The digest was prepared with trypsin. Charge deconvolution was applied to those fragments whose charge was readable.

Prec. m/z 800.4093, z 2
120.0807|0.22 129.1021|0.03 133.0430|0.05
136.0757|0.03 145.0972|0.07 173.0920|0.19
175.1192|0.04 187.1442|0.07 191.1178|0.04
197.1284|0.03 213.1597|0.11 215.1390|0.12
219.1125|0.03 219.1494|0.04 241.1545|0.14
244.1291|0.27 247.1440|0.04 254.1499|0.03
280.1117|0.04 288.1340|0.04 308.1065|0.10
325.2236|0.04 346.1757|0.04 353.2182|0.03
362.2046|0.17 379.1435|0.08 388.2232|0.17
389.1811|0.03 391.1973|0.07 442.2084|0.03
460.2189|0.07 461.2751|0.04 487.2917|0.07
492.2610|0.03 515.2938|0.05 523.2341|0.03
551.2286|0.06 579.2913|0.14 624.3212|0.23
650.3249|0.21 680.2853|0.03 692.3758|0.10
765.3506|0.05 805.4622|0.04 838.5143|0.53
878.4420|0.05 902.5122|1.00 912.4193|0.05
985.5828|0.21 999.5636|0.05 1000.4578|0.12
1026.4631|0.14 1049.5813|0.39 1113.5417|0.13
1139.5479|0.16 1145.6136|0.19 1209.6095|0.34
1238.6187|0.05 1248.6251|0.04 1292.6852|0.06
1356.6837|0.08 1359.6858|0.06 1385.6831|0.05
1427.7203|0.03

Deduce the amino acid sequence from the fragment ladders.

Precursor at m/z 800.4093 and 2+, hence neutral mass 1598.804 Da.

The y series is read from the C-terminus and starts from water plus a proton (19.018):
y1 175.1192: +156.1014 = R
y? 492.2610: +317.1418 = a gap that this step does not resolve
y? 579.2913: +87.0303 = S
y? 692.3758: +113.0845 = L/I
y? 805.4622: +113.0864 = L/I
y? 902.5122: +97.0500 = P
y? 1049.5813: +147.0691 = F
y? 1209.6095: +160.0282 = C(+57.02)
y? 1356.6837: +147.0742 = F
y? 1427.7203: +71.0366 = A
Beyond the last y ion, up to the whole peptide (MH+): 172.09 = a gap (could be A + T, in either order)

b series, N-terminal end first, starting from the mass of a proton (1.007):
b2 173.0920: +172.0847 = a gap (could be A + T, in either order)
b3 244.1291: +71.0371 = A
b4 391.1973: +147.0682 = F
b5 551.2286: +160.0313 = C(+57.02)

That gives [172.0847 Da]AFC[Carbamidomethyl]FPLLS[317.1418 Da]R; these steps do not settle the rest. Read L as L or I.

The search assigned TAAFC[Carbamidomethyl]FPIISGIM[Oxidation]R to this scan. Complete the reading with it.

Gap 172.0847 -> TA (172.085)
Gap 317.1418 -> GIM[Oxidation] (317.141)
Calculated mass 1598.795 Da; observed 1598.804 Da.

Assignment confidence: good
Marked peaks:
* 120.0807 = immonium F
* 133.0430 = immonium C(cam)
* 145.0972 = a_2+
* 173.0920 = b_2+
* 175.1192 = y_1+
* 191.1178 = internal AF-CO
* 219.1125 = internal AF
* 244.1291 = b_3+
* 280.1117 = internal FC[Carbamidomethyl]-CO
* 308.1065 = internal FC[Carbamidomethyl]
* 379.1435 = internal AFC[Carbamidomethyl]
* 391.1973 = b_4+
* 492.2610 = y_4+
* 515.2938 = y_5-CH4SO+
* 523.2341 = a_5+
* 551.2286 = b_5+
* 579.2913 = y_5+
* 680.2853 = b_6-H2O+
* 692.3758 = y_6+
* 805.4622 = y_7+
* 838.5143 = y_8-CH4SO+
* 902.5122 = y_8+
* 985.5828 = y_9-CH4SO+
* 1049.5813 = y_9+
* 1145.6136 = y_10-CH4SO+
* 1209.6095 = y_10+
* 1292.6852 = y_11-CH4SO+
* 1356.6837 = y_11+
* 1427.7203 = y_12+